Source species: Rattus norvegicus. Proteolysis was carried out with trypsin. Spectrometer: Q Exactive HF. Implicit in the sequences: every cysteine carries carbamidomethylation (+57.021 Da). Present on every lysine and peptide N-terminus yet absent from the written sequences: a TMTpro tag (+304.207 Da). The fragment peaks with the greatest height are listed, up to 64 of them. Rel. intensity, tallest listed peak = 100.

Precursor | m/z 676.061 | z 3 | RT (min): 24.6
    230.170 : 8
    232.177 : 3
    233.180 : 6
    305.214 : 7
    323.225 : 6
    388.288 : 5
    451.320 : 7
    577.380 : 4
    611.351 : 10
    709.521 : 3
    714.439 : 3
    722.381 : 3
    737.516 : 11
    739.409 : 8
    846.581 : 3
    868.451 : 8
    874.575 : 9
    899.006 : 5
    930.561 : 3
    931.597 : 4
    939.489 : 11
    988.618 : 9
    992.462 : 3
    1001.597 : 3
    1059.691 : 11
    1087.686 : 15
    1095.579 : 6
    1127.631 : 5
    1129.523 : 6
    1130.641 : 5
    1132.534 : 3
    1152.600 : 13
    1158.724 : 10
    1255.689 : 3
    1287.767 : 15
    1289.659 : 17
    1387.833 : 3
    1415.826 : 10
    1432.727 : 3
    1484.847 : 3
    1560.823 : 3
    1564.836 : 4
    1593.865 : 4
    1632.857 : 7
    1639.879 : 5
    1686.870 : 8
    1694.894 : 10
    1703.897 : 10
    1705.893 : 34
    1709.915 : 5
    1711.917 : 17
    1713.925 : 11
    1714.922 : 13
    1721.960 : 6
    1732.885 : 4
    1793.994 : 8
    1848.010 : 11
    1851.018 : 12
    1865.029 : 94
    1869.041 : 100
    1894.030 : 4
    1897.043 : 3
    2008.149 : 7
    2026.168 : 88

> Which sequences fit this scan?
KHGGVAEQCK [very strong, 99%]

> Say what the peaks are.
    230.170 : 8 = ?
    232.177 : 3 = ?
    233.180 : 6 = ?
    305.214 : 7 = intact tag
    323.225 : 6 = ?
    388.288 : 5 = ?
    451.320 : 7 = y1
    577.380 : 4 = ?
    611.351 : 10 = y2
    709.521 : 3 = a1
    714.439 : 3 = ?
    722.381 : 3 = y3-17
    737.516 : 11 = b1
    739.409 : 8 = y3
    846.581 : 3 = a2
    868.451 : 8 = y4
    874.575 : 9 = b2
    899.006 : 5 = ?
    930.561 : 3 = ?
    931.597 : 4 = b3
    939.489 : 11 = y5
    988.618 : 9 = b4
    992.462 : 3 = ?
    1001.597 : 3 = ?
    1059.691 : 11 = a5
    1087.686 : 15 = b5
    1095.579 : 6 = y7
    1127.631 : 5 = ?
    1129.523 : 6 = ?
    1130.641 : 5 = ?
    1132.534 : 3 = ?
    1152.600 : 13 = y8
    1158.724 : 10 = b6
    1255.689 : 3 = ?
    1287.767 : 15 = b7
    1289.659 : 17 = y9
    1387.833 : 3 = a8
    1415.826 : 10 = b8
    1432.727 : 3 = ?
    1484.847 : 3 = ?
    1560.823 : 3 = ?
    1564.836 : 4 = ?
    1593.865 : 4 = ?
    1632.857 : 7 = ?
    1639.879 : 5 = ?
    1686.870 : 8 = ?
    1694.894 : 10 = ?
    1703.897 : 10 = ?
    1705.893 : 34 = ?
    1709.915 : 5 = ?
    1711.917 : 17 = ?
    1713.925 : 11 = ?
    1714.922 : 13 = ?
    1721.960 : 6 = ?
    1732.885 : 4 = ?
    1793.994 : 8 = ?
    1848.010 : 11 = ?
    1851.018 : 12 = ?
    1865.029 : 94 = ?
    1869.041 : 100 = ?
    1894.030 : 4 = ?
    1897.043 : 3 = ?
    2008.149 : 7 = ?
    2026.168 : 88 = parent

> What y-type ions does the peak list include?
y1, y2, y3, y4, y5, y7, y8 and y9.

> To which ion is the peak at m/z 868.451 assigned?
m/z 868.451, ion y4, the last 4 residues (EQCK), charge 1+.

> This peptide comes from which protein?
Dedicator of cytokinesis 10 (Dock10, A0ABK0KZN9), residues 2004 to 2013.